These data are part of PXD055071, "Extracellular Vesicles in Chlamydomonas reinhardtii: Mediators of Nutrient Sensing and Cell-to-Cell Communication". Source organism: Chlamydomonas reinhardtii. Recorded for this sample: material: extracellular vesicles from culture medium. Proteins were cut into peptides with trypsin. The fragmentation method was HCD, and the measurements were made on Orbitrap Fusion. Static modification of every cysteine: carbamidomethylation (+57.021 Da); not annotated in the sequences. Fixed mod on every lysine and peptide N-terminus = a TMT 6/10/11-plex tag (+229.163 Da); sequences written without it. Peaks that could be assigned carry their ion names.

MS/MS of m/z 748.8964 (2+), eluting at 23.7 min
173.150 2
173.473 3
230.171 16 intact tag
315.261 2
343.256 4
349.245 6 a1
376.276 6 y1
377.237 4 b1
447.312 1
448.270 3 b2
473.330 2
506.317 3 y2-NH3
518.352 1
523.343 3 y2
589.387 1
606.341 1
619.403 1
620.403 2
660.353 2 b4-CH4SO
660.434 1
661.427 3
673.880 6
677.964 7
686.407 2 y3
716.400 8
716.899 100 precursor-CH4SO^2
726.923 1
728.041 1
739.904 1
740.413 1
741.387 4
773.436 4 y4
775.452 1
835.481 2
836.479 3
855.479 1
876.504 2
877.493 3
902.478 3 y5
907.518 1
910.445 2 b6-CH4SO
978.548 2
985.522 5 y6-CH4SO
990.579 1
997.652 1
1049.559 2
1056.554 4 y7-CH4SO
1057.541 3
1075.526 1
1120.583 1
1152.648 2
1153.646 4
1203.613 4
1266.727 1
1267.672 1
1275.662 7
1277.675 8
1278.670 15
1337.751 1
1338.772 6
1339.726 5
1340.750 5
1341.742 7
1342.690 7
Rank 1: FAM(ox)ESYFK (prob. 0.90)
PTMs: oxidation on M3
Chemical formula: C65[13C]8H107N11[15N]2O18S
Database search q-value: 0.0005
Neutral mass: 1495.778 Da
Likely co-fragmented peptide: IYITDAAAAK (2+), giving y2 447.312, y3 518.352, y4 589.387, b3 619.403, y6 775.452, y9 1152.648